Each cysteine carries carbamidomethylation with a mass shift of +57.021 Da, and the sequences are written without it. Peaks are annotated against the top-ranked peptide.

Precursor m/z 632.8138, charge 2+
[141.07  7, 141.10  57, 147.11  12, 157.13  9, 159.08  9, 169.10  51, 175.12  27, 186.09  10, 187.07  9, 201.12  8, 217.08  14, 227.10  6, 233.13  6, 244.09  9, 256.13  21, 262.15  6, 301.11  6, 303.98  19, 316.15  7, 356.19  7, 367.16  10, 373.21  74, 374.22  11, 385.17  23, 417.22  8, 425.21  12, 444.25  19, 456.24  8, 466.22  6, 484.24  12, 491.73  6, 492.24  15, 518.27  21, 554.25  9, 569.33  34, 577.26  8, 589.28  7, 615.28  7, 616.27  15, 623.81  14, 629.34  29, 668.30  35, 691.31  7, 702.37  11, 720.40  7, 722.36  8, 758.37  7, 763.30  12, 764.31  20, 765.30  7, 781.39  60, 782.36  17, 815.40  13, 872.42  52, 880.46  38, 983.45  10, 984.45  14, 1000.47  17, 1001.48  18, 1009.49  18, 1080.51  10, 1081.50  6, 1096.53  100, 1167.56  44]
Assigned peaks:
mz,ion
175.12,y1 +R
262.15,y2 +S
425.21,y3 +Y
554.25,y4 +E
668.30,y5 +N
781.39,y6 +L
880.46,y7 +V
1009.49,y8 +E
1096.53,y9 +S
1167.56,y10 +A
169.10,b2 +PA
256.13,b3 +S
385.17,b4 +E
484.24,b5 +V
367.16,b4-H2O
466.22,b5-H2O
141.10,a2
456.24,a5
623.81,parent-H2O++
141.07,internal AS-H2O
159.08,internal AS
217.08,internal SE
244.09,internal NE
316.15,internal SEV
Candidates:
#1 PASEVLNEYSR	0.99
Modified residues: none | Monoisotopic mass: 1263.6095 Da | Cleavages seen: 10 of 10 | Source protein: Vesicle transport protein USE1 (USE1, F6QDZ3) | Measured neutral mass: 1263.613 Da

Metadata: The origin of the sample is Bos taurus. Digestion: trypsin. Spectra were acquired by HCD fragmentation; the instrument was Q Exactive HF.